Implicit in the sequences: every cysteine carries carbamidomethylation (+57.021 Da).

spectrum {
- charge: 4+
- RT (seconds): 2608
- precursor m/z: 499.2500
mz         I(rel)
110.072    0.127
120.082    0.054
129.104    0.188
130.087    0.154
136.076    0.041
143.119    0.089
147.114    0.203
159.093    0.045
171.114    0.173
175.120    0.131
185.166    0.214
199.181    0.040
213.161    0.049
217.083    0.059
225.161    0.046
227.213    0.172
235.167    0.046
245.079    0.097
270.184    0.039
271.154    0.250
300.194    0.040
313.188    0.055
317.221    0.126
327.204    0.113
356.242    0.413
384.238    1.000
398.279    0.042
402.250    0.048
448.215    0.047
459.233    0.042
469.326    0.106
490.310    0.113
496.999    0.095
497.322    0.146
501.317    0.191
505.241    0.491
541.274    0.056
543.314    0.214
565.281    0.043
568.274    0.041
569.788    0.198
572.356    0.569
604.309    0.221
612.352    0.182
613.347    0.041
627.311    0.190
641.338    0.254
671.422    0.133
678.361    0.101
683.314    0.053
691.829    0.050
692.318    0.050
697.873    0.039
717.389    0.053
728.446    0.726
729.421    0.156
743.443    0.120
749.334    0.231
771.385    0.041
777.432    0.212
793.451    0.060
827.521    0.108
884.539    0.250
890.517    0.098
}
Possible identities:
- RNLIDEDGTNHWPEGLK (confidence 0.90)
Modified residues: none; Precursor error: +2.8 ppm; Share of listed intensity explained: 41%; Bond coverage: 10 of 16; Source protein: Ran-binding protein 6 (RANBP6, O60518); Residues: 126-142; Species: Homo sapiens; Neutral mass: 1992.971 Da
What each peak is: y1 (147.114), y3 (317.221), y5 (543.314), y9^2+ (541.274), y10^2+ (569.788), y11^2+ (627.311), y12^2+ (691.829), y13^2+ (749.334), b2 (271.154), b3 (384.238), b4 (497.322), b5 (612.352), y1-H2O (129.104), y1-NH3 (130.087), y3-NH3 (300.194), y12-NH3^2+ (683.314), b8-H2O^2+ (448.215), a3 (356.242), a4 (469.326), immonium H (110.072), immonium W (159.093)

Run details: Organism(s): Homo sapiens. The spectra were recorded with HCD fragmentation.